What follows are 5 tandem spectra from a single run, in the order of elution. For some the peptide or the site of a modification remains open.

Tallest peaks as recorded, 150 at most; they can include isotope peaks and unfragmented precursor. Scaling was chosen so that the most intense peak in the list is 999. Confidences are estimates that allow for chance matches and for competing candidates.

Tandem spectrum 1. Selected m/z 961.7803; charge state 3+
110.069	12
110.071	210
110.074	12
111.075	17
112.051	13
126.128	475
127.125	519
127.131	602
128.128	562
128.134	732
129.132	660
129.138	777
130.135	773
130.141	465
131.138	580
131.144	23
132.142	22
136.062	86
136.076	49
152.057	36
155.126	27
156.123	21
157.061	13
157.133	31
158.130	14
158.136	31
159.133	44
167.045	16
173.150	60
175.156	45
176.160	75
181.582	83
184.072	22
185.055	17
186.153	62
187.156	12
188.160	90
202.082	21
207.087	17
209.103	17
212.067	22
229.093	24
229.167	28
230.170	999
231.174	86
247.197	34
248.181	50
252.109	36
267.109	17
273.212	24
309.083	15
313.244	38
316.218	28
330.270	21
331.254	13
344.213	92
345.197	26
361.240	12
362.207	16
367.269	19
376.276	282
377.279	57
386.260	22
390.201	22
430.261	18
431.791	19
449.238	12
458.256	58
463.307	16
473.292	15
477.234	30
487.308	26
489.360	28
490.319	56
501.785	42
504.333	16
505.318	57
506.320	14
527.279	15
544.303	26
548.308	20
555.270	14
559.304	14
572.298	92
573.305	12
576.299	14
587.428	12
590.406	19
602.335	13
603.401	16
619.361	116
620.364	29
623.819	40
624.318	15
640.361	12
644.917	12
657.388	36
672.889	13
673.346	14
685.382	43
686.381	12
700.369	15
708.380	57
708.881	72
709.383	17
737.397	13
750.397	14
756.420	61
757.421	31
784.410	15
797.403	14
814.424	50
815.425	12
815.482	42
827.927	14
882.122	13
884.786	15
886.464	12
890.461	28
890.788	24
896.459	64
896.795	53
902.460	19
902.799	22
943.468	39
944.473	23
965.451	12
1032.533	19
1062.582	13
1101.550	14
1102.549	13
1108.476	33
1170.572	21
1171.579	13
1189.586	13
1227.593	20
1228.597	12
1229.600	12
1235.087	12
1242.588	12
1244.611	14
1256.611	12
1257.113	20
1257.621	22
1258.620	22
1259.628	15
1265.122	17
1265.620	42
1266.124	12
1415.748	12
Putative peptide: [TMT6plex]-NNNIEEK[TMT6plex]DTS[Phospho]S[Phospho]FEHNEK[TMT6plex] with an M+1 precursor (prob. 0.50); alternatively [TMT6plex]-NNNIEEK[TMT6plex]DT[Phospho]SS[Phospho]FEHNEK[TMT6plex] with an M+1 precursor (prob. 0.40); alternatively [TMT6plex]-NNNIEEK[TMT6plex]DT[Phospho]S[Phospho]SFEHNEK[TMT6plex] with an M+1 precursor (prob. 0.10)
The peaks do not settle the modification site.
Matched peaks, assuming the first:
y1	376.28
y2	505.32
y3	619.36
y4	756.42
y6	1032.53
b1	344.21
b2	458.26
b3	572.30
b4	685.38
b5	814.42
b6	943.47
b8	1415.75
b8^2	708.38
y2-H2O	487.31
y3-NH3	602.34
y7-H3PO4	1101.55
b3-NH3	555.27
b5-NH3	797.40
b9-NH3^2	750.40
a1	316.22
a2	430.26
a3	544.30
a4	657.39
imm. H	110.07
cleaved tag	230.17
tag reporter	126.13
tag reporter	127.13
tag reporter	127.13
tag reporter	128.13
tag reporter	128.13
tag reporter	129.13
tag reporter	129.14
tag reporter	130.14
tag reporter	130.14
tag reporter	131.14
tag reporter	131.14
imm. H+i	111.08
tag reporter+i	132.14
cleaved tag+i	231.17
y1+i	377.28
y2+i	506.32
b3+i	573.31
y3+i	620.36
b4+i	686.38
b8^2+i	708.88
b8^2+2i	709.38
y4+i	757.42
b5+i	815.43
b6+i	944.47
y7-H3PO4+i	1102.55

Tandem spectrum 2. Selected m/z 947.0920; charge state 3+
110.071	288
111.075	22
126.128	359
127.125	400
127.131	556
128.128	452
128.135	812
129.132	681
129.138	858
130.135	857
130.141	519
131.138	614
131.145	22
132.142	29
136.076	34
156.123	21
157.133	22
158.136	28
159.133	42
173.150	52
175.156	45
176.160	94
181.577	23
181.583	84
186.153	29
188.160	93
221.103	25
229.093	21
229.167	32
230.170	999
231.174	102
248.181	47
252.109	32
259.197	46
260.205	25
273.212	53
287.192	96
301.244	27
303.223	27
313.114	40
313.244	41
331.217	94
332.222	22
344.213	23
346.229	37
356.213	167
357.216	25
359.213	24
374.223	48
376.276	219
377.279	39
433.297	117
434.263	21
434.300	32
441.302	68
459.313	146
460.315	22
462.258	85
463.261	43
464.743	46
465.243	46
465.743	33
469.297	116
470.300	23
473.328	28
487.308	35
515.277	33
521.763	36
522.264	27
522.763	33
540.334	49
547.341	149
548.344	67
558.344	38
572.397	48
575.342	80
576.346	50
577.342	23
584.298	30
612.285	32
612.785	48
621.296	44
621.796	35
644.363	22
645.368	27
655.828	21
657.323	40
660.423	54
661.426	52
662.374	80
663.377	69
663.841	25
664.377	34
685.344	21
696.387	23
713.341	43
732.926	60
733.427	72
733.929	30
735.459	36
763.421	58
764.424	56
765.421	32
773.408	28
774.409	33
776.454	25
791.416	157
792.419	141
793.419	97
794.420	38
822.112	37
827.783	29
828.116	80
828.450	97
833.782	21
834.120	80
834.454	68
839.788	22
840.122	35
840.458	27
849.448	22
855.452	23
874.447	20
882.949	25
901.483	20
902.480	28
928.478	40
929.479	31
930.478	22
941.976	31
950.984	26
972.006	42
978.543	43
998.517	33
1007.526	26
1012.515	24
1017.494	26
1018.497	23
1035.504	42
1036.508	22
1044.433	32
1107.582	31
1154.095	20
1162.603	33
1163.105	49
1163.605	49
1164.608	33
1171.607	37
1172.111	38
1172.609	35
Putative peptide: [TMT6plex]-TMLSEHNESIES[Phospho]S[Phospho]NNDINGK[TMT6plex] with an M+2 precursor (prob. 0.45); alternatively [TMT6plex]-TMLSEHNES[Phospho]IES[Phospho]SNNDINGK[TMT6plex] with an M+2 precursor (prob. 0.25); alternatively [TMT6plex]-TMLSEHNES[Phospho]IESS[Phospho]NNDINGK[TMT6plex] with an M+2 precursor (prob. 0.25)
The peaks do not settle the modification site.
Matched peaks, assuming the first:
y1	376.28
y2	433.30
y3	547.34
y4	660.42
b1	331.22
b2	462.26
b3	575.34
b4	662.37
b5	791.42
b6	928.48
b6^2	464.74
b7^2	521.76
b4-H2O	644.36
b5-H2O	773.41
a1	303.22
a2	434.26
a5	763.42
imm. H	110.07
cleaved tag	230.17
tag reporter	126.13
tag reporter	127.13
tag reporter	127.13
tag reporter	128.13
tag reporter	128.14
tag reporter	129.13
tag reporter	129.14
tag reporter	130.14
tag reporter	130.14
tag reporter	131.14
tag reporter	131.15
imm. H+i	111.08
tag reporter+i	132.14
cleaved tag+i	231.17
b1+i	332.22
y1+i	377.28
y2+i	434.30
b2+i	463.26
b6^2+i	465.24
b6^2+2i	465.74
b7^2+i	522.26
b7^2+2i	522.76
y3+i	548.34
b3+i	576.35
b4-H2O+i	645.37
y4+i	661.43
b4+i	663.38
b4+2i	664.38
a5+i	764.42
a5+2i	765.42
b5-H2O+i	774.41
b5+i	792.42
b5+2i	793.42
b5+3i	794.42
b6+i	929.48
b6+2i	930.48

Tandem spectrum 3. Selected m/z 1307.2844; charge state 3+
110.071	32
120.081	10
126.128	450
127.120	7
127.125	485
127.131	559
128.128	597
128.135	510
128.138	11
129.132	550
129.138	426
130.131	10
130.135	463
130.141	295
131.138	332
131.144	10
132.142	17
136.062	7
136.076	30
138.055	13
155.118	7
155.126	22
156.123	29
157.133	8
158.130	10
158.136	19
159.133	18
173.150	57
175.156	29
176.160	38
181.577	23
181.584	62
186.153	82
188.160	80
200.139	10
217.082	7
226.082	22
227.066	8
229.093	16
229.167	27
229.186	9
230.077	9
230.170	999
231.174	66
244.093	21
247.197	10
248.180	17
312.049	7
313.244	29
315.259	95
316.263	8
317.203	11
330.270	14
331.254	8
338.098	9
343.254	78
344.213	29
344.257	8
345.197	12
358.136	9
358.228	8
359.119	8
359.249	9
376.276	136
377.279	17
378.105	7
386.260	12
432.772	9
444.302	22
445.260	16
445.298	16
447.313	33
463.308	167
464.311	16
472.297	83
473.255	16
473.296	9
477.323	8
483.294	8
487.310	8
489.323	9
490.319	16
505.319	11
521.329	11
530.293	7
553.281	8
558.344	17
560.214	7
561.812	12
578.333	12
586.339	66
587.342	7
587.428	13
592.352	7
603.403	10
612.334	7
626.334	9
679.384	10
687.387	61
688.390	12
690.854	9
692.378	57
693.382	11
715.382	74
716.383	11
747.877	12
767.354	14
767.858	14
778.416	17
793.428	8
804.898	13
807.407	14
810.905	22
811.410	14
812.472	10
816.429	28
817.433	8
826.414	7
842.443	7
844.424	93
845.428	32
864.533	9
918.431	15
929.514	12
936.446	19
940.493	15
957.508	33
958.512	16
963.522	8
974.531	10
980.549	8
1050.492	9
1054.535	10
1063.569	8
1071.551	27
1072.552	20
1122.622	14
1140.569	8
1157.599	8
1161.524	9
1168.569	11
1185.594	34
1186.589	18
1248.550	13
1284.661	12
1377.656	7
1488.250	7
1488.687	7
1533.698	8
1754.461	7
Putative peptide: [TMT6plex]-IENEELNNVES[Phospho]DK[TMT6plex]YK[TMT6plex]S[Phospho]ENEDNDSK[TMT6plex] with an M+1 precursor (prob. 0.75); alternatively [TMT6plex]-IENEELNNVESDK[TMT6plex]Y[Phospho]K[TMT6plex]S[Phospho]ENEDNDSK[TMT6plex] with an M+1 precursor (prob. 0.20); alternatively [TMT6plex]-IENEELNNVES[Phospho]DK[TMT6plex]Y[Phospho]K[TMT6plex]SENEDNDSK[TMT6plex] with an M+1 precursor (prob. 0.05)
The peaks do not settle the modification site.
Matched peaks, assuming the first:
y1	376.28
y2	463.31
y3	578.33
y4	692.38
y5	807.41
y6	936.45
y7	1050.49
b1	343.25
b2	472.30
b3	586.34
b4	715.38
b5	844.42
b6	957.51
b7	1071.55
b8	1185.59
b9	1284.66
y1-NH3	359.25
y2-H2O	445.30
y6-H2O	918.43
y8-H2O	1161.52
y9-H3PO4	1248.55
y12-H3PO4^2	1063.57
b5-H2O	826.41
b8-NH3	1168.57
a1	315.26
a2	444.30
a3	558.34
a4	687.39
a5	816.43
a6	929.51
a8	1157.60
NED internal	359.12
imm. Y	136.08
cleaved tag	230.17
tag reporter	126.13
tag reporter	127.12
tag reporter	127.13
tag reporter	127.13
tag reporter	128.13
tag reporter	128.14
tag reporter	128.14
tag reporter	129.13
tag reporter	129.14
tag reporter	130.13
tag reporter	130.14
tag reporter	130.14
tag reporter	131.14
tag reporter	131.14
tag reporter+i	132.14
cleaved tag+i	231.17
a1+i	316.26
b1+i	344.26
y1+i	377.28
y2+i	464.31
b2+i	473.30
b3+i	587.34
a4+i	688.39
y4+i	693.38
b4+i	716.38
a5+i	817.43
b5+i	845.43
b6+i	958.51
b7+i	1072.55
b8+i	1186.59

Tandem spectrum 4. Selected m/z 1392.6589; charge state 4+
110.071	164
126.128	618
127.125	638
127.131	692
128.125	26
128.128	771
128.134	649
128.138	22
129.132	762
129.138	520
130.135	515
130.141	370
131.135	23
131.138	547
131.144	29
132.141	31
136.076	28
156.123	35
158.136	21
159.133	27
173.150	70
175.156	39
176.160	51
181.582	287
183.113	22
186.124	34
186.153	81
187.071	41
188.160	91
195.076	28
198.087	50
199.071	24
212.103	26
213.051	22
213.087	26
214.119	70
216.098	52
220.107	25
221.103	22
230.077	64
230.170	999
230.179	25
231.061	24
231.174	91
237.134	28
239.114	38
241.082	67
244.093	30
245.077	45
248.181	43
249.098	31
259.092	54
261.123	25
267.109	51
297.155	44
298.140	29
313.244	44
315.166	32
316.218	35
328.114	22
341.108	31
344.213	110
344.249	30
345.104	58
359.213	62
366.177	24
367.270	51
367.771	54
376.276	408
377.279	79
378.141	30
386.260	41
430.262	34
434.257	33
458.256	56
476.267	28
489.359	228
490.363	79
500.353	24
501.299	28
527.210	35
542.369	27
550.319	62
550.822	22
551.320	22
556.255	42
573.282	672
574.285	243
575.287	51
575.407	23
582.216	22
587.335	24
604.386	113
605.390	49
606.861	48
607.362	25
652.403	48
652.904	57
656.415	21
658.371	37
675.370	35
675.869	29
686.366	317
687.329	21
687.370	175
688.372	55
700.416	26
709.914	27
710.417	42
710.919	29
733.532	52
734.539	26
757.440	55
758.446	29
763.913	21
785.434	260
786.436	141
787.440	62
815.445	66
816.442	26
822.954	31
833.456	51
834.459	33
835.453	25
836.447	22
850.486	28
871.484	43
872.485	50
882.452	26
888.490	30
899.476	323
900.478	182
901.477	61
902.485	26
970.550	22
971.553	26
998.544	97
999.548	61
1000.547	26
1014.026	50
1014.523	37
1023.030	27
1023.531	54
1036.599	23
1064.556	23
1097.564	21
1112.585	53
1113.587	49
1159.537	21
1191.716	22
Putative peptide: [TMT6plex]-NNDLVNVNT[Phospho]VNDDVT[Phospho]NDDVTNDDIK[TMT6plex]NDDVTNDDIK[TMT6plex]NDDIK[TMT6plex] with an M+1 precursor (prob. 0.15); alternatively [TMT6plex]-NNDLVNVNTVNDDVT[Phospho]NDDVT[Phospho]NDDIK[TMT6plex]NDDVTNDDIK[TMT6plex]NDDIK[TMT6plex] with an M+1 precursor (prob. 0.15); alternatively [TMT6plex]-NNDLVNVNT[Phospho]VNDDVTNDDVT[Phospho]NDDIK[TMT6plex]NDDVTNDDIK[TMT6plex]NDDIK[TMT6plex] with an M+1 precursor (prob. 0.15); alternatively [TMT6plex]-NNDLVNVNTVNDDVT[Phospho]NDDVTNDDIK[TMT6plex]NDDVT[Phospho]NDDIK[TMT6plex]NDDIK[TMT6plex] with an M+1 precursor (prob. 0.15)
The peaks do not settle the modification site.
Matched peaks, assuming the first:
y1	376.28
y2	489.36
y3	604.39
y5	833.46
y7^2	652.40
y8^2	709.91
b1	344.21
b2	458.26
b3	573.28
b4	686.37
b5	785.43
b6	899.48
b7	998.54
b8	1112.59
y5-H2O	815.45
b3-NH3	556.26
b6-NH3	882.45
a1	316.22
a2	430.26
a4	658.37
a5	757.44
a6	871.48
a7	970.55
VTN-H2O internal	297.16
VTN internal	315.17
NDD internal	345.10
K[TMT6plex]ND internal	587.34
DIK[TMT6plex]N internal	700.42
cleaved tag	230.17
tag reporter	126.13
tag reporter	127.13
tag reporter	127.13
tag reporter	128.13
tag reporter	128.13
tag reporter	128.13
tag reporter	128.14
tag reporter	129.13
tag reporter	129.14
tag reporter	130.14
tag reporter	130.14
tag reporter	131.14
tag reporter	131.14
tag reporter	131.14
tag reporter+i	132.14
cleaved tag+i	231.17
y1+i	377.28
y2+i	490.36
b3+i	574.29
b3+2i	575.29
y3+i	605.39
y7^2+i	652.90
b4+i	687.37
b4+2i	688.37
y8^2+i	710.42
y8^2+2i	710.92
a5+i	758.45
b5+i	786.44
b5+2i	787.44
y5-H2O+i	816.44
y5+i	834.46
a6+i	872.49
b6+i	900.48
b6+2i	901.48
b6+3i	902.49
a7+i	971.55
b7+i	999.55
b7+2i	1000.55
b8+i	1113.59

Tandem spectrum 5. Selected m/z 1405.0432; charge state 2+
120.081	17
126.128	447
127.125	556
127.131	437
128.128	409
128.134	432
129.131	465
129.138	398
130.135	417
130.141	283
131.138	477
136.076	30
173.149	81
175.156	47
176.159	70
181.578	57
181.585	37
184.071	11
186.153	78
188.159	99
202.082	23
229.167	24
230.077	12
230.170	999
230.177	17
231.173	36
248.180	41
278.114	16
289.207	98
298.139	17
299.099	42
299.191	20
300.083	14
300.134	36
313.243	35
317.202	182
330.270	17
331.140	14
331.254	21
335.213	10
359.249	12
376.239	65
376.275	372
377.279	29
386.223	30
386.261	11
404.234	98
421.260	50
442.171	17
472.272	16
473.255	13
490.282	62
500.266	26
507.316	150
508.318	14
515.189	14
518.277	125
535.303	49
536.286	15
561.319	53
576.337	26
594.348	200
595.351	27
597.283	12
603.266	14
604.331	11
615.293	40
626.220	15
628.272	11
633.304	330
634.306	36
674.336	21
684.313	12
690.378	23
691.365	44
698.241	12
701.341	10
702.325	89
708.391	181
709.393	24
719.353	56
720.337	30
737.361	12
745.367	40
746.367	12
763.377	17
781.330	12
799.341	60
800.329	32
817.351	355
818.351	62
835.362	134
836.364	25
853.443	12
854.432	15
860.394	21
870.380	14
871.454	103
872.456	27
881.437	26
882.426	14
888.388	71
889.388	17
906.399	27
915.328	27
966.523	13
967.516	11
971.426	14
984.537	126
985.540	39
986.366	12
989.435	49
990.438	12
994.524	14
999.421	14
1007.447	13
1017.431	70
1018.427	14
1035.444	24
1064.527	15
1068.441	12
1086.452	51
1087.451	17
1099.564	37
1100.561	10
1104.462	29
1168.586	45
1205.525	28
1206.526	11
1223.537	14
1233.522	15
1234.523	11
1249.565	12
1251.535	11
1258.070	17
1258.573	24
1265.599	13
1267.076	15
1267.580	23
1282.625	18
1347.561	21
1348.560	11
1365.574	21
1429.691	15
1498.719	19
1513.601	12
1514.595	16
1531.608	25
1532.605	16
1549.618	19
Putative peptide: unidentified

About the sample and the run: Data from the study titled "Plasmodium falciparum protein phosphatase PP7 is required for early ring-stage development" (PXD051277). Sampled organism(s): Plasmodium falciparum 3D7. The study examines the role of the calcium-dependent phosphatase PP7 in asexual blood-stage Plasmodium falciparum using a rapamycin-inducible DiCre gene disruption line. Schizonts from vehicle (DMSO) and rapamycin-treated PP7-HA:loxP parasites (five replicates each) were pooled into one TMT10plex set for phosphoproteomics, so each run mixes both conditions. Experimental condition: strain: 3D7 DiCre PP7-HA:loxP; material: schizonts (saponin-lysed parasite pellet); medium: RPMI 1640 with Albumax II in human erythrocytes; extract: SMOAC phosphopeptide enrichment, basic reversed-phase fractionation; tmt channels: vehicle (DMSO) vs rapamycin-induced PP7 disruption, 5 each; fraction: fraction 4. The sample was digested using trypsin. Data were collected with HCD fragmentation on Orbitrap Eclipse.